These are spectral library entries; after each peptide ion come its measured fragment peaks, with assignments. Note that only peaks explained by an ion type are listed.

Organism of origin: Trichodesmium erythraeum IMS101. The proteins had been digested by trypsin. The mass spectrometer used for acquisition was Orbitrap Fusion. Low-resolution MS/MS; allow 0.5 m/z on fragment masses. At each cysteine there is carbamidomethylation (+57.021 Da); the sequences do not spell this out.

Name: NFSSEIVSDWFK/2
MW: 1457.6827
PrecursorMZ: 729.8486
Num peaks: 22
147.14 10 y1
159.13 12 Imm-W
234.09 100 a2
245.07 16 b2-NH3
262.09 34 b2
276.13 9 y2-H2O
294.17 19 y2
331.11 13 b3-H2O
349.10 9 b3
480.23 32 y3
481.19 8 y3 iso1
595.26 16 y4
682.30 42 y5
683.27 15 y5 iso1
781.33 43 y6
782.35 16 y6 iso1
894.43 19 y7
1023.49 11 y8
1110.47 19 y9
1111.46 10 y9 iso1
1197.49 37 y10
1198.51 23 y10 iso1
P(correct): 99%

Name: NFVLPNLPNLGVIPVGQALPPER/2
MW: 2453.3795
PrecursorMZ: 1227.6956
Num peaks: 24
175.07 13 y1
234.04 37 a2
262.03 52 b2
344.08 15 b3-NH3
361.15 92 b3
362.16 24 b3 iso1
474.21 15 b4
481.25 25 y4-NH3
498.24 75 y4
499.24 19 y4 iso1
594.33 19 y5-NH3
611.31 13 y5
781.42 15 b7-NH3
798.38 12 b7
867.50 14 y8 or a8
1063.47 100 y10
1159.51 12 y11-NH3
1176.60 40 y11
1177.60 35 y11 iso1
1275.71 13 y12
1332.66 35 y13
1333.61 27 y13 iso1
1656.83 73 y16
1657.85 55 y16 iso1
P(correct): 99%

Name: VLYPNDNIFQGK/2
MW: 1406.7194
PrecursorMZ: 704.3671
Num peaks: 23
136.06 89 Imm-Y
147.11 11 y1
185.16 70 a2
204.19 23 y2
213.12 69 b2
315.14 16 y3-NH3
332.17 21 y3
479.23 53 y4
480.22 10 y4 iso1
516.71 48 y9(2+)
592.27 16 y5
598.20 12 y10(2+)
684.26 14 b6-H2O
689.33 10 y6-NH3
821.38 27 y7
822.41 12 y7 iso1
935.47 41 y8
936.45 19 y8 iso1
1015.39 12 y9-NH3
1032.44 100 y9
1033.44 40 y9 iso1
1195.47 16 y10
1196.52 11 y10 iso1
P(correct): 99%